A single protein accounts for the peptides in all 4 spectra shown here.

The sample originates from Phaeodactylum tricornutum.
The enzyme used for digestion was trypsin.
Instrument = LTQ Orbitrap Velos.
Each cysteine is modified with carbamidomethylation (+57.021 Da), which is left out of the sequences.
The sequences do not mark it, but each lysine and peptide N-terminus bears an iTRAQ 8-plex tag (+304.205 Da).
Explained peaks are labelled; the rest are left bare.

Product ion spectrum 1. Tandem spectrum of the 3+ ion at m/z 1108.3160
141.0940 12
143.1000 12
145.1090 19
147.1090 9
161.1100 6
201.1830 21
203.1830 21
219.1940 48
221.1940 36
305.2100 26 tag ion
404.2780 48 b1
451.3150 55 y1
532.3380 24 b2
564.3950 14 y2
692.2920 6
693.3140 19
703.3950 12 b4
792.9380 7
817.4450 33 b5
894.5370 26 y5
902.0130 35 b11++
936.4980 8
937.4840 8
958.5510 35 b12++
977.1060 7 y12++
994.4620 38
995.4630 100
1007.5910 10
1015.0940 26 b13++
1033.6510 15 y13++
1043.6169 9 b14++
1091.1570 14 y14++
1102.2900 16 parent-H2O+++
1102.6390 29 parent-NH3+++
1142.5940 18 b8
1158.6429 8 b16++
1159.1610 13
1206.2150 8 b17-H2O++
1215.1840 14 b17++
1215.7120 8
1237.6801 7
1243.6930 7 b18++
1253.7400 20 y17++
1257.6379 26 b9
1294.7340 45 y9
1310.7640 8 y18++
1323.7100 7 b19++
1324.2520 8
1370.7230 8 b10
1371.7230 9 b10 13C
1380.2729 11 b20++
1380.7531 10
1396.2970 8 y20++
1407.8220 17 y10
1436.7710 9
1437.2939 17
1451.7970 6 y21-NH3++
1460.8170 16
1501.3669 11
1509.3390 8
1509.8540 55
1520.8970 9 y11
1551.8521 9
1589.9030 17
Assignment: VQGNNPLDDLKLLGETIGCLIK 99%

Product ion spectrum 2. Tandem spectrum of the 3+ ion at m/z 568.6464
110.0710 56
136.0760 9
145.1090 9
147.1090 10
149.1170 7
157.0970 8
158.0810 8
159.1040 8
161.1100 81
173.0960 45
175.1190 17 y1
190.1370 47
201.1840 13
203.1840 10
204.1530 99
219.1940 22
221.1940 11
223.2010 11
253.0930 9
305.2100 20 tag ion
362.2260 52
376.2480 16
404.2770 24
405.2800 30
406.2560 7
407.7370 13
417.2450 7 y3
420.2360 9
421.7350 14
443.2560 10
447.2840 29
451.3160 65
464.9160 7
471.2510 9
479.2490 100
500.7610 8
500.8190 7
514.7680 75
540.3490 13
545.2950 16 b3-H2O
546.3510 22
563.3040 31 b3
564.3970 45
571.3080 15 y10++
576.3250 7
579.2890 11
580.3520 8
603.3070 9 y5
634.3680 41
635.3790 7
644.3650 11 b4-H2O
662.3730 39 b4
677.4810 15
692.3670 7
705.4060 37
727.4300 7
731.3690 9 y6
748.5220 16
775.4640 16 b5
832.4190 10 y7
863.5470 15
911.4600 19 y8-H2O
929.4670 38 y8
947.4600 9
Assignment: NGSVLPTQADIER 99%

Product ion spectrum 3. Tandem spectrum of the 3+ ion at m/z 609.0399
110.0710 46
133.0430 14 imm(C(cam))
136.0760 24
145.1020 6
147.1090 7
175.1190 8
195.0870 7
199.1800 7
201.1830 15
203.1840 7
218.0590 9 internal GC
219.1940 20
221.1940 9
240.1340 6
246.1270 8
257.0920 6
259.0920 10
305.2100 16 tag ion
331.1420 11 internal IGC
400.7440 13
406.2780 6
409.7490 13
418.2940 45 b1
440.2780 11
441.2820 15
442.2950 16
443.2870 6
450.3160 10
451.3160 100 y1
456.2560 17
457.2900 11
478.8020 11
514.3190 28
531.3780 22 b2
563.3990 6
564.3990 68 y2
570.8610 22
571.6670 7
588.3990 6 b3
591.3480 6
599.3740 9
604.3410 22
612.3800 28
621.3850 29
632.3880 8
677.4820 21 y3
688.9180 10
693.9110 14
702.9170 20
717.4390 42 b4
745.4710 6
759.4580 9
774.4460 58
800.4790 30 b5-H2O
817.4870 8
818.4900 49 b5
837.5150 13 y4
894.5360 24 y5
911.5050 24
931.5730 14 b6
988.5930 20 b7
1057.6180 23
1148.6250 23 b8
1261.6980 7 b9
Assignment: LLGETIGCLIK 99%

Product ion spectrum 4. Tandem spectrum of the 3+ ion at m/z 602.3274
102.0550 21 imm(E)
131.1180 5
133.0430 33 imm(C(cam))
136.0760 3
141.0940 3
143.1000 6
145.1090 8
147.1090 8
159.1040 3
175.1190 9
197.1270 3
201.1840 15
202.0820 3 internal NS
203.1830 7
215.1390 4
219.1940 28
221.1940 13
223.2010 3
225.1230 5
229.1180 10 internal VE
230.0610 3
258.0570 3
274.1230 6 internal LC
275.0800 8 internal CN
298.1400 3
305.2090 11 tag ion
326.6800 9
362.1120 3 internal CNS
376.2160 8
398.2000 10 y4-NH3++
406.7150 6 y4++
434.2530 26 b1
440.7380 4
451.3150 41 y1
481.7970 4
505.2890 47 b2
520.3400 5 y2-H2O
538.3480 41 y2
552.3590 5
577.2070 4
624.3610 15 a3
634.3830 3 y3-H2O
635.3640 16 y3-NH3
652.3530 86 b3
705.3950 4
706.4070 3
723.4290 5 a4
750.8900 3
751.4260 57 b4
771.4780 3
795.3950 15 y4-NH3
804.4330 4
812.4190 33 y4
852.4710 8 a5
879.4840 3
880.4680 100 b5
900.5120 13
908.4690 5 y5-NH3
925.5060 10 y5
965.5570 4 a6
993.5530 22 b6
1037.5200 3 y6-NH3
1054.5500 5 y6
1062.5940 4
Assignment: EAFVELCNSK 99%

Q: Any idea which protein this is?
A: Geranylgeranyl diphosphate reductase, chloroplastic (PTTT1_LOCUS1495, A0A8J9T4A5).

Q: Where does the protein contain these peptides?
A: NGSVLPTQADIER (252-264), EAFVELCNSK (296-305), VQGNNPLDDLKLLGETIGCLIK (320-341), LLGETIGCLIK (331-341).

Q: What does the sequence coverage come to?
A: 12% (45 of 362 residues).